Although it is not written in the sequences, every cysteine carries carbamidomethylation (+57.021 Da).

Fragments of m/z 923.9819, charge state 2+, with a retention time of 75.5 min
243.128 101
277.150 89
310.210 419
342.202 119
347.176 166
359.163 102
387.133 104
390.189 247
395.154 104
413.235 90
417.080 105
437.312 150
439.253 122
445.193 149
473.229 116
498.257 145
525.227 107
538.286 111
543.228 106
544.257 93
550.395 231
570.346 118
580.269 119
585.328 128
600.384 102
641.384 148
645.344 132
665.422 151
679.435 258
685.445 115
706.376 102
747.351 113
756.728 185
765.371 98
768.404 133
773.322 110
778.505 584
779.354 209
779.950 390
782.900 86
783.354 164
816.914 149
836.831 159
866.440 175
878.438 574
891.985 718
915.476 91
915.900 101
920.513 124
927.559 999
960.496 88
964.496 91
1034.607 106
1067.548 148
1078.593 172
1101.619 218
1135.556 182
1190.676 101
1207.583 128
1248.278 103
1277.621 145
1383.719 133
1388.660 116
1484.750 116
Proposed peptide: ITLLEAADHILTM[Oxidation]FDK
Estimated confidence: 0.90
Modifications: oxidation on M13 | Chemical formula: C83H135N19O26S | Calculated mass: 1845.9546 Da | Precursor error: -2.9 ppm | Explained intensity: 23% | Bonds covered: 6 of 15 | Neutral mass: 1845.949 Da | Stretches of unproven order: I1-T2, L3-E5, D8-H9, T12-K16
Fragment assignments:
- 310.210: b3-H2O+
- 570.346: b5+
- 641.384: b6+
- 706.376: y6-CH4SO+
- 816.914: y14++
- 866.440: y7-NH3+
- 891.985: parent-CH4SO++
- 915.476: parent-NH3++
- 964.496: b9+
- 1135.556: y9+
- 1190.676: b11+
- 1277.621: y11+
- 1388.660: y12-H2O+

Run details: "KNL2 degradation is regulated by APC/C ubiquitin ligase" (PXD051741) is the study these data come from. The sample was obtained from Arabidopsis thaliana. Proteins were proteolysed with trypsin. The instrument was maXis.